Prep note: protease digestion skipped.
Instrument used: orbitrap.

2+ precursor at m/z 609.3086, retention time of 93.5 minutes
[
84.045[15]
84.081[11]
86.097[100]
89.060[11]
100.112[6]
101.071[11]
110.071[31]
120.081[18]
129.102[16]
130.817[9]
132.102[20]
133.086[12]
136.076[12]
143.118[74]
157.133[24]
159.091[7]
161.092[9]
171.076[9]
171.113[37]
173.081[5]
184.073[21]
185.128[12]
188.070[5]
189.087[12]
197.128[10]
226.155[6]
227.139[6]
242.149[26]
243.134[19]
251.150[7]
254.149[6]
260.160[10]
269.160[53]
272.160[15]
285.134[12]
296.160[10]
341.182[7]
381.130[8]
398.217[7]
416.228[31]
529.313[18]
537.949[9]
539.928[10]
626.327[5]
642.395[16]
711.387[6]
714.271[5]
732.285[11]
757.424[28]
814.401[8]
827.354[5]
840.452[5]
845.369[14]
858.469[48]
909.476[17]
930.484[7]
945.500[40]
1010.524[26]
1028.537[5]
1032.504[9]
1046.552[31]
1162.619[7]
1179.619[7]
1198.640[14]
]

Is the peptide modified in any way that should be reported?
No, none to report.

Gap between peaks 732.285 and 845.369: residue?
Between the peaks lies a gap of 113.084, matching leucine or isoleucine (L/I), for which the residue mass is 113.084.

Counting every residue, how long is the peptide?
Residues: 11.

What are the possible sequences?
ALDEMGDLLQL (almost certain, 99%)

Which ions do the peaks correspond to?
[(84.045, "imm E-H2O"), (86.097, "imm L/I"), (101.071, "imm Q"), (132.102, "y1"), (157.133, "a2"), (185.128, "b2"), (242.149, "y2-H2O"), (243.134, "y2-NH3"), (260.160, "y2"), (272.160, "a3"), (714.271, "b7-H2O"), (732.285, "b7"), (827.354, "b8-H2O"), (845.369, "b8")]

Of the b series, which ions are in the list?
b2, b7 and b8.